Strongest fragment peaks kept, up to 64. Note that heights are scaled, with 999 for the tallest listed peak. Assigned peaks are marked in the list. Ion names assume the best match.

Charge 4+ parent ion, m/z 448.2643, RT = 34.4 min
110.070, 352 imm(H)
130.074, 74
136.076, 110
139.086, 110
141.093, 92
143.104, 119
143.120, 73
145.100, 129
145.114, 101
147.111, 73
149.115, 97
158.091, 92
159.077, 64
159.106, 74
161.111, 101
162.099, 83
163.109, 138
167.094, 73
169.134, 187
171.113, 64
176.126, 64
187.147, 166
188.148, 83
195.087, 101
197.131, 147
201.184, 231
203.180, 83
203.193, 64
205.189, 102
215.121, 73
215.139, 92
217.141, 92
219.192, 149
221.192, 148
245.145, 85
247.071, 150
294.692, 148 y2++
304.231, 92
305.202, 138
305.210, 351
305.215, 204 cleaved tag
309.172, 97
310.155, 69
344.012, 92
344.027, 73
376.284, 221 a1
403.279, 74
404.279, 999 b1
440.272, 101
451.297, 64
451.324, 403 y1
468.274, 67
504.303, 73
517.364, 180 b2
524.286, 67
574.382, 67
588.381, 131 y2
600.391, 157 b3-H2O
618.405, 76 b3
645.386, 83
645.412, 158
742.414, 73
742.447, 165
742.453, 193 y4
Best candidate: (+304.21)-VITLMDAPGHK(+304.21)
Confidence: confident
Modifications: an iTRAQ 8-plex tag on the N-terminus and an iTRAQ 8-plex tag on K11 | Elemental formula: C66[13C]14H136N20[15N]2O21S | Intensity explained: 35% | Bond coverage: 6 of 10 | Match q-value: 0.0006 | Measured neutral mass: 1789.028 Da | Order taken from the database: L4-A7, P8-G9

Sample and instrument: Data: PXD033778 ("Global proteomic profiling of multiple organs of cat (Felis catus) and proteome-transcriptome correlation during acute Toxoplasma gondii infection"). The sample material stems from Felis catus. Recorded for this sample: time: 7 days post-infection. Protein digestion was performed with trypsin. The mass spectrometer was TripleTOF 5600.